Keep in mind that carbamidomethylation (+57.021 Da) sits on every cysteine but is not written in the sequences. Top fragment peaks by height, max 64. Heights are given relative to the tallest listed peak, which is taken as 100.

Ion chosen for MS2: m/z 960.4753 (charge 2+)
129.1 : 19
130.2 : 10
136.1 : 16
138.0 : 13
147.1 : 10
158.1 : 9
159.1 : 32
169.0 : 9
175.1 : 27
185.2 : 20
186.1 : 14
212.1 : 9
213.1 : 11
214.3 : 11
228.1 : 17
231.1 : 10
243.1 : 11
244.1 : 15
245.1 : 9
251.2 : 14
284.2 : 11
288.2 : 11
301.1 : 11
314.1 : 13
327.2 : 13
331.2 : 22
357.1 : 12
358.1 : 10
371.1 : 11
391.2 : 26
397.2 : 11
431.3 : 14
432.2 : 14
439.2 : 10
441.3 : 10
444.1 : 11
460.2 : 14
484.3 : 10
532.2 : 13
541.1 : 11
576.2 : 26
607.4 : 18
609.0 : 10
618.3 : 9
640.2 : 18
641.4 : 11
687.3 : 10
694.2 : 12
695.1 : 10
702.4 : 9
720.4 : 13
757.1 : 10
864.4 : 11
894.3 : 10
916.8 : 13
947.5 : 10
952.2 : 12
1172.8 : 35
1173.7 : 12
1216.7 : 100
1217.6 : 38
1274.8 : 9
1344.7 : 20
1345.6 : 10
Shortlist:
* M(+15.99)GWNAQPTAQVIFEGVR - 0.99
Modifications: oxidation on M1
Calculated mass: 1918.9360 Da
Error: +0.0 ppm
Explained intensity: 40%
Bonds covered: 9 of 16
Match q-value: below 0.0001
From protein: Acyl-CoA dehydrogenase (fadE9, I7G5S1)
Species: Mycolicibacterium smegmatis
Peaks accounted for:
129.1 : 19 ?
130.2 : 10 ?
136.1 : 16 ?
138.0 : 13 ?
147.1 : 10 ?
158.1 : 9 y(1)-17
159.1 : 32 W immonium
169.0 : 9 ?
175.1 : 27 y(1)
185.2 : 20 ?
186.1 : 14 ?
212.1 : 9 ?
213.1 : 11 ?
214.3 : 11 ?
228.1 : 17 ?
231.1 : 10 ?
243.1 : 11 ?
244.1 : 15 ?
245.1 : 9 ?
251.2 : 14 ?
284.2 : 11 ?
288.2 : 11 ?
301.1 : 11 ?
314.1 : 13 ?
327.2 : 13 ?
331.2 : 22 y(3)
357.1 : 12 ?
358.1 : 10 ?
371.1 : 11 ?
391.2 : 26 b(3)
397.2 : 11 ?
431.3 : 14 ?
432.2 : 14 ?
439.2 : 10 ?
441.3 : 10 ?
444.1 : 11 ?
460.2 : 14 y(4)
484.3 : 10 ?
532.2 : 13 ?
541.1 : 11 ?
576.2 : 26 b(5)
607.4 : 18 y(5)
609.0 : 10 y(11)(2+)
618.3 : 9 ?
640.2 : 18 ?
641.4 : 11 ?
687.3 : 10 b(6)-17
694.2 : 12 ?
695.1 : 10 ?
702.4 : 9 y(6)-18
720.4 : 13 y(6)
757.1 : 10 ?
864.4 : 11 ?
894.3 : 10 ?
916.8 : 13 ?
947.5 : 10 y(8)
952.2 : 12 ?
1172.8 : 35 ?
1173.7 : 12 ?
1216.7 : 100 y(11)
1217.6 : 38 y(11) isotope
1274.8 : 9 ?
1344.7 : 20 y(12)
1345.6 : 10 y(12) isotope

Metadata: Material from Mycolicibacterium smegmatis was analysed. The sample was digested using trypsin. Instrument | Orbitrap Fusion. The fragment scans are low resolution (about ±0.5 m/z).